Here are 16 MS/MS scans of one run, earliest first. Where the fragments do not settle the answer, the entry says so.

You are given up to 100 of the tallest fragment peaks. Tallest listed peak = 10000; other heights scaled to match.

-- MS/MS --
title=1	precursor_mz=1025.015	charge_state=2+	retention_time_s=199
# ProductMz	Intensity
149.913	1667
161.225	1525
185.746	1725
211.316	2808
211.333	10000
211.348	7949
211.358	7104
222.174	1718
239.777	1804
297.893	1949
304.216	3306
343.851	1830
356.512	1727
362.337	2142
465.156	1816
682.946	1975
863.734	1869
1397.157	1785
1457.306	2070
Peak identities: nothing assigned
Top candidate: no peptide assigned
Measured neutral mass: 2048.015 Da

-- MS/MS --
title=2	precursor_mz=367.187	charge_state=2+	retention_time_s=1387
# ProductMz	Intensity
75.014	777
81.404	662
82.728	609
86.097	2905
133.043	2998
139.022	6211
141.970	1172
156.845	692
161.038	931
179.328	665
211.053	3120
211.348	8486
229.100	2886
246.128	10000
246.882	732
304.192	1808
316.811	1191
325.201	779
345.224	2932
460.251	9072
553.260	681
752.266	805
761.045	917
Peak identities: nothing assigned
Top candidate: none found
Measured neutral mass: 732.359 Da

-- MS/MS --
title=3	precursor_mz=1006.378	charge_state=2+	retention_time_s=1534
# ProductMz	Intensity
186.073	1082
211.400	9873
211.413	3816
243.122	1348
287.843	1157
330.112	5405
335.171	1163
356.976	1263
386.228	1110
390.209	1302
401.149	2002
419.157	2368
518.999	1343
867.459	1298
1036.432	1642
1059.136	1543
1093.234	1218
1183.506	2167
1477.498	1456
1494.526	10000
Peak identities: nothing assigned
Top candidate: unknown
Measured neutral mass: 2010.741 Da

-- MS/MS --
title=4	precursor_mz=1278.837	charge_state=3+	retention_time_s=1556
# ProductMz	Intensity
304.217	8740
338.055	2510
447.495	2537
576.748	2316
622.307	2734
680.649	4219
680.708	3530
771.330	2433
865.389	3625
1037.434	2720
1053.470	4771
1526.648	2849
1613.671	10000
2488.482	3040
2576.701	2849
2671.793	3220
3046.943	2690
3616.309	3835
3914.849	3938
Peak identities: nothing assigned
Top candidate: unidentified
Measured neutral mass: 3833.489 Da

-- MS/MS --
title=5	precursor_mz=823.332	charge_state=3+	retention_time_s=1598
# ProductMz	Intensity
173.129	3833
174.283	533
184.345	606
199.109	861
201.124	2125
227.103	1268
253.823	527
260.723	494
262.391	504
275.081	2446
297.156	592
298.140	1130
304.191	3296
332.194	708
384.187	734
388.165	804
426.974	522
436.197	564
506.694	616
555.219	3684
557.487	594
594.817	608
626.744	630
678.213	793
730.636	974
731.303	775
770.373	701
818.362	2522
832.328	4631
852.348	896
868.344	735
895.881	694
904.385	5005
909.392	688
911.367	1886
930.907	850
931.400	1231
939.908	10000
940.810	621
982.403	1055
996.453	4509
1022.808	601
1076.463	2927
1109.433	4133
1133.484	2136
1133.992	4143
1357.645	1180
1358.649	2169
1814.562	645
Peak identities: nothing assigned
Top candidate: no confident match
Measured neutral mass: 2466.974 Da

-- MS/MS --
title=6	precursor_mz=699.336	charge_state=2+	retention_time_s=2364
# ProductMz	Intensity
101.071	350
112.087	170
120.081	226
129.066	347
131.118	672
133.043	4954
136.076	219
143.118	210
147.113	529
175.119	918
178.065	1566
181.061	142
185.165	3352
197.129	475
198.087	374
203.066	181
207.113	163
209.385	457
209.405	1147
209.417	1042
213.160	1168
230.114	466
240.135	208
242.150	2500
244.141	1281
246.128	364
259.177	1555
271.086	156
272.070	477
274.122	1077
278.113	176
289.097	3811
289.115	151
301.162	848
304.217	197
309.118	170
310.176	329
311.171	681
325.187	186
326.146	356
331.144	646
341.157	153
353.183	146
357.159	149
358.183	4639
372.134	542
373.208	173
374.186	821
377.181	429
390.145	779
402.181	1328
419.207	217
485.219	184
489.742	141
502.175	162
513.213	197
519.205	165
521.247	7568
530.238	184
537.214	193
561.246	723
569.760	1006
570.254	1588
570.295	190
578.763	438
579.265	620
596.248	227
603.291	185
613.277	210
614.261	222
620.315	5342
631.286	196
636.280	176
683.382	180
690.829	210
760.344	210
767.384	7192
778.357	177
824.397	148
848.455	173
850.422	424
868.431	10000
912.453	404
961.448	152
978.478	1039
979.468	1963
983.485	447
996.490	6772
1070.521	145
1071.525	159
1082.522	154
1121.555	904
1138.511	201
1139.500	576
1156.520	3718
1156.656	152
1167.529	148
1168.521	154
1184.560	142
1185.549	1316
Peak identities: nothing assigned
Top candidate: no reliable match
Measured neutral mass: 1396.657 Da

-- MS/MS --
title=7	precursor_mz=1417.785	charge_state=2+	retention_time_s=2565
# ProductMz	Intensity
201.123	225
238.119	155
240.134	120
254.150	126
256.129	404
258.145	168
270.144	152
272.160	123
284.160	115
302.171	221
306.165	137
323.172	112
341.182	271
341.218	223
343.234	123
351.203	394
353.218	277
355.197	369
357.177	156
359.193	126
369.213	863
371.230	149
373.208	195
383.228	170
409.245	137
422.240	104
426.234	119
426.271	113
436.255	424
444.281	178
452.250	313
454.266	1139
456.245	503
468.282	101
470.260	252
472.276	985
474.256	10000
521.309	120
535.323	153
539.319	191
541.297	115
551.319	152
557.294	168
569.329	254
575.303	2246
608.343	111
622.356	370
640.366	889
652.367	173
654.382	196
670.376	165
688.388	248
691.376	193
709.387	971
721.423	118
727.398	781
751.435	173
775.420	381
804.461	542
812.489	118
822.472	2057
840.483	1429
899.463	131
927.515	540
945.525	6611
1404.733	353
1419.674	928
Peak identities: nothing assigned
Top candidate: unknown
Measured neutral mass: 2833.555 Da

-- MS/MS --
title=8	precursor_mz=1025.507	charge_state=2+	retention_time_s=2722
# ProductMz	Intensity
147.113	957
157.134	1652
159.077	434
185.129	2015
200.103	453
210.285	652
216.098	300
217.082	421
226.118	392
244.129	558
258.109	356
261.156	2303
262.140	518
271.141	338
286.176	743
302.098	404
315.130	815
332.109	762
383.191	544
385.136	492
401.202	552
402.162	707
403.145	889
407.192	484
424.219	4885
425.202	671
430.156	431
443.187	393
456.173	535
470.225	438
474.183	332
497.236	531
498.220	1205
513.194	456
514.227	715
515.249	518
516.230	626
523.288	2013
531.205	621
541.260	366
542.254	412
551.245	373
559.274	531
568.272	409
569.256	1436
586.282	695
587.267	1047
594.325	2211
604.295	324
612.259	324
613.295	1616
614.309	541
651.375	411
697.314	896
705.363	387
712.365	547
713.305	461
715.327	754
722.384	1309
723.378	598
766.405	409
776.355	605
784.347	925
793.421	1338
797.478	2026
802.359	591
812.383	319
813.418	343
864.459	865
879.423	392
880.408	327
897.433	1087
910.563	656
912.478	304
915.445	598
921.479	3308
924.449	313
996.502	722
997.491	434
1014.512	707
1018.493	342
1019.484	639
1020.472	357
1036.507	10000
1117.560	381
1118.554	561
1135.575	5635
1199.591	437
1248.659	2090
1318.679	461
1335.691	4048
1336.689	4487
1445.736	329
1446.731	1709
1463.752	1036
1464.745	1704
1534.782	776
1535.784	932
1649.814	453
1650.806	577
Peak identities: nothing assigned
Top candidate: none found
Measured neutral mass: 2048.999 Da

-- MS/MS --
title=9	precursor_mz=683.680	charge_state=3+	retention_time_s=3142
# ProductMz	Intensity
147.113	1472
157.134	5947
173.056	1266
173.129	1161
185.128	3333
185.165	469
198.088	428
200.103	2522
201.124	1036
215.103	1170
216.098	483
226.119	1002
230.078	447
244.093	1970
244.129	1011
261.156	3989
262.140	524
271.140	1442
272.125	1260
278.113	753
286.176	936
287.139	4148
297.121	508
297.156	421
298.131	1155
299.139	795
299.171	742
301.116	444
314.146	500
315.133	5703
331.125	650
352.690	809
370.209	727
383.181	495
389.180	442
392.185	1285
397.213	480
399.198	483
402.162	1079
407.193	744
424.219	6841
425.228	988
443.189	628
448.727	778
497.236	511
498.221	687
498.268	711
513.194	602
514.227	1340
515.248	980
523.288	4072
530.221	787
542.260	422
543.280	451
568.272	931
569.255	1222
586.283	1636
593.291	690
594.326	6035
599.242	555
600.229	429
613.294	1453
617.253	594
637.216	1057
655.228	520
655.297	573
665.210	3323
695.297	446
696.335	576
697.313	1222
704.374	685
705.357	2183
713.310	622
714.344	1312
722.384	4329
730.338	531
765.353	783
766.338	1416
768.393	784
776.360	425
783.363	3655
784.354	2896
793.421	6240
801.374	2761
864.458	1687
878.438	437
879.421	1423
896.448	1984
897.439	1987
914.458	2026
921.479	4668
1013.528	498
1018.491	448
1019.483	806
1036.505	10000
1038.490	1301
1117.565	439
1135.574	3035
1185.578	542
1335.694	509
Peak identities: nothing assigned
Top candidate: none found
Measured neutral mass: 2048.018 Da

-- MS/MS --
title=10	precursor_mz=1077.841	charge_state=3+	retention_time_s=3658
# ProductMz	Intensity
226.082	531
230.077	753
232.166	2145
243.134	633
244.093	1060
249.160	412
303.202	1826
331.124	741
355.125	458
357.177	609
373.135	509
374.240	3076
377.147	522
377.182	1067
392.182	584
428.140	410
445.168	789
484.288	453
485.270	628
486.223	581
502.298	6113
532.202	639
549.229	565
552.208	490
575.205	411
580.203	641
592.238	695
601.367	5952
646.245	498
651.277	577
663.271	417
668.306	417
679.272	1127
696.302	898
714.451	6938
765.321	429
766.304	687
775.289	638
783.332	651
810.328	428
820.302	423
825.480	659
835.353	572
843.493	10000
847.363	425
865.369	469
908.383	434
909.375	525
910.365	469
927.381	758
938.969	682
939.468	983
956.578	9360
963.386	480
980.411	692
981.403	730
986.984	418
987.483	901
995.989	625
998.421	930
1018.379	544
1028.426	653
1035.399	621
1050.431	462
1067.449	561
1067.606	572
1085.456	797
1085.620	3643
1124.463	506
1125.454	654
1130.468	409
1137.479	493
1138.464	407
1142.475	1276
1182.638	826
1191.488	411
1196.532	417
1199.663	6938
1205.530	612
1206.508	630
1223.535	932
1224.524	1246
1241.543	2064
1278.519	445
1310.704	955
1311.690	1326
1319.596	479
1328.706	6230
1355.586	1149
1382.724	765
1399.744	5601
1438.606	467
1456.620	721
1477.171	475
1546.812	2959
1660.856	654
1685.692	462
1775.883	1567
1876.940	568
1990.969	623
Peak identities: nothing assigned
Top candidate: none found
Measured neutral mass: 3230.501 Da

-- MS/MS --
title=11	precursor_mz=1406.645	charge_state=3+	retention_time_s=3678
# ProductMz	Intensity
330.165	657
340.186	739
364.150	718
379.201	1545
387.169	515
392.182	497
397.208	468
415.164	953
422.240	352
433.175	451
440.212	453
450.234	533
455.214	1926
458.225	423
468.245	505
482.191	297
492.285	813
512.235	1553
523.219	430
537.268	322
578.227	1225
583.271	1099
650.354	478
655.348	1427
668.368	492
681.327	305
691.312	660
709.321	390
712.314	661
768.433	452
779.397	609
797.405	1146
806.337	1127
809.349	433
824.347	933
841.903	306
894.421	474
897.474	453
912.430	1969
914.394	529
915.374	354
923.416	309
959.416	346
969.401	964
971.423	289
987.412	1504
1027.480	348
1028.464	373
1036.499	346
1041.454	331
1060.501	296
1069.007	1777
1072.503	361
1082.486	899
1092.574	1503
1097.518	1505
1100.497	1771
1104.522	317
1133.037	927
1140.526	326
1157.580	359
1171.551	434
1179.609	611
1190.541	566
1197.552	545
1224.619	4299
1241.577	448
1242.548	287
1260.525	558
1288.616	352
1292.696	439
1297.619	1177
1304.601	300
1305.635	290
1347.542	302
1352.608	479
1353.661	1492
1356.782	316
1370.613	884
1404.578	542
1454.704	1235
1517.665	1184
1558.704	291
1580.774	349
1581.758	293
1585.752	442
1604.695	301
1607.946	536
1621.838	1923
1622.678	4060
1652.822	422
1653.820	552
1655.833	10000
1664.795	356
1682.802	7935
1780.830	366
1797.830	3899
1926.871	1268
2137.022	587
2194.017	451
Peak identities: nothing assigned
Top candidate: unassigned
Measured neutral mass: 4216.913 Da

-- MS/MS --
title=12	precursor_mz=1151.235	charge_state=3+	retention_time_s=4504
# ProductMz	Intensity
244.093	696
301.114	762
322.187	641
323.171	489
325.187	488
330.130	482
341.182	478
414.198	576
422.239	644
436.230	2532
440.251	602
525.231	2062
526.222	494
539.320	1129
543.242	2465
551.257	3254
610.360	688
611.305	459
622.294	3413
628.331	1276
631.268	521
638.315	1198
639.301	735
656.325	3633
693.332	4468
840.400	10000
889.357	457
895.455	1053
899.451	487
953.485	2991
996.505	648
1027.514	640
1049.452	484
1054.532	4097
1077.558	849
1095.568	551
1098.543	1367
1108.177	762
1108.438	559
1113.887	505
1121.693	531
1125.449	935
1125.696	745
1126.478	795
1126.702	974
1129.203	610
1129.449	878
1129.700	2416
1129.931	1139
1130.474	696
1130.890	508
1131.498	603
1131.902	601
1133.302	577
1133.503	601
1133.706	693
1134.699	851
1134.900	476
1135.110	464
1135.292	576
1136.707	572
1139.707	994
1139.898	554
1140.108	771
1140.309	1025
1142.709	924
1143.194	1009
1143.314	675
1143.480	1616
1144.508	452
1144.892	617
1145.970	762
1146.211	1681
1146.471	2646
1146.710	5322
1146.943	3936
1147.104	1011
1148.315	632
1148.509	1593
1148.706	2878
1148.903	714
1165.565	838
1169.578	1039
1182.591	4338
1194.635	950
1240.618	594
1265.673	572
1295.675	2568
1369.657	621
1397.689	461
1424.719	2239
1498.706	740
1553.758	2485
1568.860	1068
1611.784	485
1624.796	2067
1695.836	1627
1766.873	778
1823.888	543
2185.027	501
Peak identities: nothing assigned
Top candidate: no reliable match
Measured neutral mass: 3450.683 Da

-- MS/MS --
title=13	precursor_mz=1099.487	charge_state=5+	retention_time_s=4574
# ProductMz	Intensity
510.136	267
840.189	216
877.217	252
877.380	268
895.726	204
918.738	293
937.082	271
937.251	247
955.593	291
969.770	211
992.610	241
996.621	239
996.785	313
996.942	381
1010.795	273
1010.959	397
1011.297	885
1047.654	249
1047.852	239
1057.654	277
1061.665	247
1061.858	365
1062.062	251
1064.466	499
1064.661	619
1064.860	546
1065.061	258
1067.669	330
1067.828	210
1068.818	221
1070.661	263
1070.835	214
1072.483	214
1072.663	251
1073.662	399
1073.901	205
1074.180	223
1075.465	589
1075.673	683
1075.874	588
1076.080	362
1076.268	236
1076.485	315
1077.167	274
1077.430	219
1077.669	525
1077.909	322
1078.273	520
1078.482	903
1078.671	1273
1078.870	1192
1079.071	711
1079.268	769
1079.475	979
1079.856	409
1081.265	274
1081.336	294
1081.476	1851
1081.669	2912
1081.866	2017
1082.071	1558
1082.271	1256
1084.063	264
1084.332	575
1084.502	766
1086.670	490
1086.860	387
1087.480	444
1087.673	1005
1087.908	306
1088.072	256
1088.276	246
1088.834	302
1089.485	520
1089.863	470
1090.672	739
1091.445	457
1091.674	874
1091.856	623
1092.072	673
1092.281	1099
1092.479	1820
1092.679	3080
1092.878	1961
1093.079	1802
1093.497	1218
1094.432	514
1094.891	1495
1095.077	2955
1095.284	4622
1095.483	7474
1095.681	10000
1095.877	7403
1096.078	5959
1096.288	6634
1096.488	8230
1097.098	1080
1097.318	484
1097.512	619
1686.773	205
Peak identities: nothing assigned
Top candidate: no reliable match
Measured neutral mass: 5492.399 Da

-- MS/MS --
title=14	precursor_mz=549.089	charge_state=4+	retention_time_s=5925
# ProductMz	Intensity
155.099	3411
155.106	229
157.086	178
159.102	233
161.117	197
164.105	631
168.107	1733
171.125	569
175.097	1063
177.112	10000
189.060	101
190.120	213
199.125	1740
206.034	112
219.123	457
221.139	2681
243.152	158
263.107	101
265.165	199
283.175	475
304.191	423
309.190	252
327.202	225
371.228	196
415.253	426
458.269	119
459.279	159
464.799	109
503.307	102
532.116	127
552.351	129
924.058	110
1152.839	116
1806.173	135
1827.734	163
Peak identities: nothing assigned
Top candidate: unassigned
Measured neutral mass: 2192.327 Da

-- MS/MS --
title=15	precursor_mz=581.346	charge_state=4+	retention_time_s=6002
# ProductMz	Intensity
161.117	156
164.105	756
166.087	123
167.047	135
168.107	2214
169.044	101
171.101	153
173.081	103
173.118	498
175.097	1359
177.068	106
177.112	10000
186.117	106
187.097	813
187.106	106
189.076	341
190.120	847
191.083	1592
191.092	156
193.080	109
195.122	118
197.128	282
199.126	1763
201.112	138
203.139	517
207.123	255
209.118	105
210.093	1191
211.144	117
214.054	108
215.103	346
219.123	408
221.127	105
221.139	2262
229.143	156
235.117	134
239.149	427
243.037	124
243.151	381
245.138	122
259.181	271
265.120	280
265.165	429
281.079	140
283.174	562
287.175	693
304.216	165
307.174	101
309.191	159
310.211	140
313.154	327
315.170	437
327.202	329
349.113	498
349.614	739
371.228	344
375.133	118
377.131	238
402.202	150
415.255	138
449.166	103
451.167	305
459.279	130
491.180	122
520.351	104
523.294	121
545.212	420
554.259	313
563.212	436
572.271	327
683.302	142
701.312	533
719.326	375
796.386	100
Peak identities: nothing assigned
Top candidate: not identified
Measured neutral mass: 2321.355 Da

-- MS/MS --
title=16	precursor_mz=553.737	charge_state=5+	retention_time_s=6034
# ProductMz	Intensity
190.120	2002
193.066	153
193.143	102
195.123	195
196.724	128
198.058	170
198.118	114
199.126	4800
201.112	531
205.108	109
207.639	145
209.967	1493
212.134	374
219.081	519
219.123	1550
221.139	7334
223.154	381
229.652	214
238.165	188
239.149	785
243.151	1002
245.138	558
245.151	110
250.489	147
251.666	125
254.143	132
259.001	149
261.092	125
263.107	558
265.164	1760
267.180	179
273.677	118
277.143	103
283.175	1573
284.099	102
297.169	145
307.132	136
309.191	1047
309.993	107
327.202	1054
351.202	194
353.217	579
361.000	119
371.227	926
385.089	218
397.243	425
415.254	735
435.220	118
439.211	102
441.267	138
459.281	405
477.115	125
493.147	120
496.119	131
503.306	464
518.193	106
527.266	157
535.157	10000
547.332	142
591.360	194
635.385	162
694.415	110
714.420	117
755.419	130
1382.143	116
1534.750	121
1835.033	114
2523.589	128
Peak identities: nothing assigned
Top candidate: unidentified
Measured neutral mass: 2763.649 Da

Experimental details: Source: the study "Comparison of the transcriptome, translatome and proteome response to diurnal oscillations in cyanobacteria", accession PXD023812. The sample is from Synechocystis sp. PCC 6803 substr. GT-I. Recorded for this sample: strain: PCC 6803 substrain GT-I; material: cells; medium: BG-11; setting: turbidostat photobioreactor, artificial day-night light regime, 7% CO2. The proteins were cleaved with trypsin. Fragmentation was carried out by HCD, with Q Exactive HF as the instrument.